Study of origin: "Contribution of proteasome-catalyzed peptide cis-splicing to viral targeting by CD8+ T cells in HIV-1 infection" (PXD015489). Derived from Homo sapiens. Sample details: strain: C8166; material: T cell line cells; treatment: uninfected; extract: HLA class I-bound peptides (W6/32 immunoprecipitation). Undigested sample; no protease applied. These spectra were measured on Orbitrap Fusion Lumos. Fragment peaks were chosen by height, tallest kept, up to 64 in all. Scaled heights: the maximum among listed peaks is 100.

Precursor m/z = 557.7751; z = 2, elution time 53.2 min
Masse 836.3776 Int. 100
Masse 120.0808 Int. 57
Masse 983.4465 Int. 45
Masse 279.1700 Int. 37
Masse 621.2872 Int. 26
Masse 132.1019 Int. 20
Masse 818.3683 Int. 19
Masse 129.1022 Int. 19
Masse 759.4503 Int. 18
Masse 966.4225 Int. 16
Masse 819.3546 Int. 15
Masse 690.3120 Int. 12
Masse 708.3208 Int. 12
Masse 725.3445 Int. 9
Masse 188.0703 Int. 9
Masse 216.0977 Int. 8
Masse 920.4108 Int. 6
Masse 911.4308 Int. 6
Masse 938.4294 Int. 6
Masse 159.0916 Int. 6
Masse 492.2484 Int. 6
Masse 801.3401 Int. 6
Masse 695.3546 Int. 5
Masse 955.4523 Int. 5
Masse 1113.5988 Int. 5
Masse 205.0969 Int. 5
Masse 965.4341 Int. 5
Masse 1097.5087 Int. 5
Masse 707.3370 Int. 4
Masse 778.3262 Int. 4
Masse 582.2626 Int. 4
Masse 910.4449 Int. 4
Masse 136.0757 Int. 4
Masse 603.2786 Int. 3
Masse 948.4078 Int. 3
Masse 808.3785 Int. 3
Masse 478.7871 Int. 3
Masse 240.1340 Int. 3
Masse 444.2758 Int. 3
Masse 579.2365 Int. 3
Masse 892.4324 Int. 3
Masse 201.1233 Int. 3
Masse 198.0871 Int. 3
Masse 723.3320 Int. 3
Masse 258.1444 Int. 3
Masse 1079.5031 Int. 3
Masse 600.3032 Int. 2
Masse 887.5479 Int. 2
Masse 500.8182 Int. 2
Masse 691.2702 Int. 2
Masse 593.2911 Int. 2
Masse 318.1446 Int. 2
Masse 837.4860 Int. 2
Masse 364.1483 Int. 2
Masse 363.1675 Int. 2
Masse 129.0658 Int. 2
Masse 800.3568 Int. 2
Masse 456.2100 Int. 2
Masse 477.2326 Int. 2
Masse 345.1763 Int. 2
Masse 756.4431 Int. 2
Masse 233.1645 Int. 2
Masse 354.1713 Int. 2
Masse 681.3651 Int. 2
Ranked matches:
1. KESFESQFL (firm, 99%)
Molecular formula: C51H75N11O17 | Theoretical neutral mass: 1113.5342 Da | Precursor mass error: +1.3 ppm | Matched intensity: 70% | Bonds covered: 7 of 8 | Source protein: Cullin-1 (CUL1, Q13616) | Position in protein: 229-237 | Precursor neutral mass: 1113.536 Da | Order not shown by the fragments: K1-E2
Annotation: 132.10 [y1], 279.17 [y2], 258.14 [b2], 345.18 [b3], 492.25 [b4], 621.29 [b5], 708.32 [b6], 836.38 [b7], 983.45 [b8], 477.23 [y4-NH3], 240.13 [b2-H2O], 603.28 [b5-H2O], 690.31 [b6-H2O], 818.37 [b7-H2O], 819.35 [b7-NH3], 965.43 [b8-H2O], 966.42 [b8-NH3], 593.29 [a5], 808.38 [a7], 955.45 [a8], 198.09 [SQ-H2O internal], 216.10 [SQ internal], 363.17 [SQF internal], 364.15 [ESF internal], 120.08 [imm. F]